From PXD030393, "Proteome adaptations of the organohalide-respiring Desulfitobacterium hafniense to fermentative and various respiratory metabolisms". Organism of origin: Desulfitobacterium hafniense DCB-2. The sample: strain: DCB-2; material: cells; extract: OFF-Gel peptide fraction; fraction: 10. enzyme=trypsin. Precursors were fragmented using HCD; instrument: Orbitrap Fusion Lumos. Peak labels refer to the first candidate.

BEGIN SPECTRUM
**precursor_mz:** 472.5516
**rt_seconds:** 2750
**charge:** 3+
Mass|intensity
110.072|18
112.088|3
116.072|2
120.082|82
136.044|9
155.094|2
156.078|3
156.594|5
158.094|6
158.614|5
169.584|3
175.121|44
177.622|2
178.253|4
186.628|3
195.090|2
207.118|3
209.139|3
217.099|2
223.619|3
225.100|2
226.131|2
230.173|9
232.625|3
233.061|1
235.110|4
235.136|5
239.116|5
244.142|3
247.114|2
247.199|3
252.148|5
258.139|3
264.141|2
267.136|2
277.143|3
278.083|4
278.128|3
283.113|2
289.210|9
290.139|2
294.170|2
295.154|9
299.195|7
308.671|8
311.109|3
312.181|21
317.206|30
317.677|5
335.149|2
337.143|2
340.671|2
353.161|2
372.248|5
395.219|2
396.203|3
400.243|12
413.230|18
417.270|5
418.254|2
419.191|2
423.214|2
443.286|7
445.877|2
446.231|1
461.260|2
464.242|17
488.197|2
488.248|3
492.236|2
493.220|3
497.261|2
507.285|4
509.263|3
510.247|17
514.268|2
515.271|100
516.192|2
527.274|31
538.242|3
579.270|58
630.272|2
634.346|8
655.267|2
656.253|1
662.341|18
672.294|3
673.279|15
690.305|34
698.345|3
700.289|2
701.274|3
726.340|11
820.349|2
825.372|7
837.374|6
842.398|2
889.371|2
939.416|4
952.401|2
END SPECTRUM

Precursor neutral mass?
By the relation M = (m/z − 1.00728) × 3, M is 1414.633 Da.

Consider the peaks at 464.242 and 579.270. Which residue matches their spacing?
The distance between the peaks is 115.028, which fits the residue mass of aspartate (D), 115.027.

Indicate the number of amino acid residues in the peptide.
A total of 9 residues.

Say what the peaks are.
imm H (110.072), imm R-NH3 (112.088), imm F (120.082), y2²⁺ (156.594), y1-NH3 (158.094), y1 (175.121), y3²⁺ (207.118), cleaved tag (230.173), int. TH (239.116), y4²⁺ (264.141), int. M(+31.99)N (278.083), int. FM(+31.99)-CO (283.113), a1 (289.210), y2-H2O (294.170), y2-NH3 (295.154), int. FM(+31.99) (311.109), y2 (312.181), b1 (317.206), int. NTH-H2O (335.149), y5-NH3²⁺ (337.143), int. NTH (353.161), y3-H2O (395.219), y3-NH3 (396.203), b2-CH4SO (400.243), y3 (413.230), y6²⁺ (419.191), b2-H2O (446.231), b2 (464.242), y4-H2O (509.263), y4-NH3 (510.247), b3-CH4SO (515.271), int. M(+31.99)NTH (516.192), y4 (527.274), b3 (579.270), b4-CH4SO (662.341), y5-H2O (672.294), y5-NH3 (673.279), y5 (690.305), a4 (698.345), b4 (726.340), y6-NH3 (820.349), b5-CH4SO (825.372), y6 (837.374), b5 (889.371), b6-CH4SO (939.416), y7 (952.401)

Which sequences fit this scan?
(+229.16)-SM(+15.99)DFM(+31.99)NTHR 0.90

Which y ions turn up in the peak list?
y1, y2, y3, y4, y5, y6 and y7.

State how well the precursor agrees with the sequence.
Taking 472.5464 as the calculated m/z, the error equals +11.1 ppm.

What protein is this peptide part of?
Peptidase M29 aminopeptidase II (Dhaf_2902, B8FYK2), residues 196 to 204.